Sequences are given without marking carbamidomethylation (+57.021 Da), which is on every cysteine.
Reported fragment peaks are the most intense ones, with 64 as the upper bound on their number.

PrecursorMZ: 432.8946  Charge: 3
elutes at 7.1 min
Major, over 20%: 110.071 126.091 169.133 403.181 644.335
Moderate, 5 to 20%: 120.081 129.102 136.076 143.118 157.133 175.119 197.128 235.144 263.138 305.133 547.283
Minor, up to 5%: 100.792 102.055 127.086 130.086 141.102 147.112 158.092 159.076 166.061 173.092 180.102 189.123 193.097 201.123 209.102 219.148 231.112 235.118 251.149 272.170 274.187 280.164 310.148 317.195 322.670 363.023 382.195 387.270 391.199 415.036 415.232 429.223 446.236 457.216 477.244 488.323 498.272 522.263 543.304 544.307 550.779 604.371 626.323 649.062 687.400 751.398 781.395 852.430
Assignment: PVFTAHPTEAAR (firm, 99%)
PTMs: none
Elemental formula: C58H89N17O17
Error: -0.2 ppm
Backbone bonds with an ion: 9 of 11
From protein: Phosphoenolpyruvate carboxylase (ppc, Q9RNU9)
Residues: 132-143
Taxon: Streptomyces coelicolor
Peak labels: 110.071 (imm H); 644.335 (y6); 169.133 (a2); 175.119 (y1); 120.081 (imm F); 197.128 (b2); 547.283 (y5); 322.670 (y6^2); 391.199 (y7^2); 446.236 (y4); 550.779 (y10^2); 781.395 (y7); 317.195 (y3); 102.055 (imm E); 158.092 (y1-NH3); 457.216 (int. FTAH); 852.430 (y8); 626.323 (y6-H2O); 477.244 (y9^2); 382.195 (y7-H2O^2); 498.272 (b5-H2O)

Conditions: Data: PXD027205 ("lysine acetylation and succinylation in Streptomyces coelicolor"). The sample was prepared from Streptomyces coelicolor. The study maps lysine acetylation and succinylation in Streptomyces coelicolor and tests how deleting the sirtuin-type deacylases CobB1 and CobB2 changes them. Wild type was profiled for the acetylome, and wild type, ∆SccobB1 and ∆SccobB2 were quantified in three biological replicates after antibody enrichment of acetylated or succinylated peptides. Conditions of this sample: strain: M145; material: mycelium cells; medium: TSB with 50 mM glucose; time: log phase, 2 days. Digested with trypsin. Fragmentation: HCD; instrument: Q Exactive HF-X.